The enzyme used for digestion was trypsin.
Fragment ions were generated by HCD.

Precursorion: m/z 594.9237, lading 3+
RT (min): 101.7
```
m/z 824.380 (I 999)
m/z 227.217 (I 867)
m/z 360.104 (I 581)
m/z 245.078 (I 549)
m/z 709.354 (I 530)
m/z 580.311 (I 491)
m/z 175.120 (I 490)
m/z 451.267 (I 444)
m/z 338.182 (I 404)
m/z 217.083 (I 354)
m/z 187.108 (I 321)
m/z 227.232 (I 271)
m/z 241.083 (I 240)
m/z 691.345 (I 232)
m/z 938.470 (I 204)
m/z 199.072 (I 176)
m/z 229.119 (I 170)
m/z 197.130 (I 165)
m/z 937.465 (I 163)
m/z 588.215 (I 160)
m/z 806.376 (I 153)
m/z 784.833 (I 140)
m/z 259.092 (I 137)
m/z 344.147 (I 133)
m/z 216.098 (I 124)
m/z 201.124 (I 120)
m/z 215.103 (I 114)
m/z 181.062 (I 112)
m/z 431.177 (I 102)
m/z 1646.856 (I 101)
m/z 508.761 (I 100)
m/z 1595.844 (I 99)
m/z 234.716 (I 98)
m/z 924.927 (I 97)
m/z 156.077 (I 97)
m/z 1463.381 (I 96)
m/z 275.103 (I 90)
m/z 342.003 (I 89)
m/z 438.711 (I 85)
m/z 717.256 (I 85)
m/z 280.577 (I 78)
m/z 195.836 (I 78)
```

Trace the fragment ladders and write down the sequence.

The precursor, m/z 594.9237 with charge state 3+, has neutral mass 1781.749 Da.

y ions, from the C-terminus, starting at water plus a proton (19.018):
y1 175.120: +156.102 = R
y2 338.182: +163.062 = Y
y3 451.267: +113.085 = L/I
y4 580.311: +129.044 = E
y5 709.354: +129.043 = E
y6 824.380: +115.026 = D
y7 937.465: +113.085 = L/I
The gap from the last y ion to the whole peptide (MH+) is 845.29, which corresponds to an unassigned stretch

b series (read from the N-terminus; start 1.007, a proton):
b2 245.078: +244.071 = tentatively D + E, or M(+15.99) + P, order unknown
b3 360.104: +115.026 = D
b5 588.215: +228.111 = tentatively D + L/I, or E + V, or M + P, order unknown
b6 717.256: +129.041 = E

Joining the ladders at b 717.256 and y 937.465: 129.04 = E

Combined: (244.071 Da)D(228.111 Da)EELDEELYR. These steps give only the mass of each gap. L is written for L/I.

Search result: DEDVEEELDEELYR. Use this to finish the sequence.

DE weighs 244.070, for the gap of 244.071.
VE weighs 228.111, for the gap of 228.111.
Whole peptide: calculated 1781.748 Da, measured 1781.749.

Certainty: almost certain, 99%
Assigned peaks: 175.120 y1; 187.108 internal-DV-CO; 201.124 internal-VE-CO; 215.103 internal-DV; 217.083 a2; 229.119 internal-VE; 241.083 internal-EE-H2O; 245.078 b2; 259.092 internal-EE; 338.182 y2; 344.147 internal-EDV; 360.104 b3; 451.267 y3; 580.311 y4; 588.215 b5; 691.345 y5-H2O; 709.354 y5; 717.256 b6; 806.376 y6-H2O; 824.380 y6; 937.465 y7